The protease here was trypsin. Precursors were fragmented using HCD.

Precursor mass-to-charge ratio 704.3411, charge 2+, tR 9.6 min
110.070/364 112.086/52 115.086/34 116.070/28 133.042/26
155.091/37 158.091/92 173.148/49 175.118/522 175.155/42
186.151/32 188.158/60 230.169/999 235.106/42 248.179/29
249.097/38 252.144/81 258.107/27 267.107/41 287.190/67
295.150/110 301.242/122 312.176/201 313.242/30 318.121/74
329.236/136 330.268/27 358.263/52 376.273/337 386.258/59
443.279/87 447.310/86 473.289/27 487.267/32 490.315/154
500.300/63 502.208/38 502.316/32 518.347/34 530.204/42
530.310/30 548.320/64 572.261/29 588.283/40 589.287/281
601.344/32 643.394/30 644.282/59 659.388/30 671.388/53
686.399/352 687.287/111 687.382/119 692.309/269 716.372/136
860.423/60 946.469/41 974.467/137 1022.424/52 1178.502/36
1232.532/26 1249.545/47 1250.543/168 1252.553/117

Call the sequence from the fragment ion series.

In neutral form, the 2+ precursor at m/z 704.3411 has a mass of 1406.668 Da.

y fragments, read from the C-terminus, starting with one water and one proton (19.018):
y1 175.118: +156.100 = R
y(n) 692.309: +517.191 = a gap, left open
y(n) 1022.424: +330.115 = a gap, left open
MH+ - last y ion: 385.25 = a mass that would fit R, or G + V, after taking off the terminal +229.16

b series, N-terminal residue first, counted from a proton (1.007):
b1 287.190: +286.183 = G with the terminal +229.16
b2 386.258: +99.068 = V
b3 500.300: +114.042 = N
b4 601.344: +101.044 = T
b5 716.372: +115.028 = D
b7 860.423: +144.051 = a mass that would fit G + S
b8 974.467: +114.044 = N
Remainder from the last b ion to MH+ minus water: 415.20 = a gap, left open

The complement of y 175.118 lies 259.10 from b 974.467: a mass that would fit C(+57.02) + V, or M + Q

Sequence with mass gaps: (tmt)-GVNTD[gap 144.051]N[gap 259.10]R.

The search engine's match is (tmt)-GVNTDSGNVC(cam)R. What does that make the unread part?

Gap 144.051 -> SG (144.053)
Gap 259.10 -> VC(cam) (259.099)
Calculated mass 1406.678 Da; observed 1406.668 Da.

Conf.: 99%
What each peak is: 230.17 -> intact tag, 175.12 -> y(1), 692.31 -> y(6), 974.47 -> b(8), 716.37 -> b(5), 158.09 -> y(1)-NH3, 318.12 -> y(2)-NH3, 287.19 -> b(1), 500.30 -> b(3), 860.42 -> b(7), 386.26 -> b(2), 358.26 -> a(2), 1022.42 -> y(9), 112.09 -> immonium R-NH3, 946.47 -> a(8), 601.34 -> b(4), 133.04 -> immonium C(cam)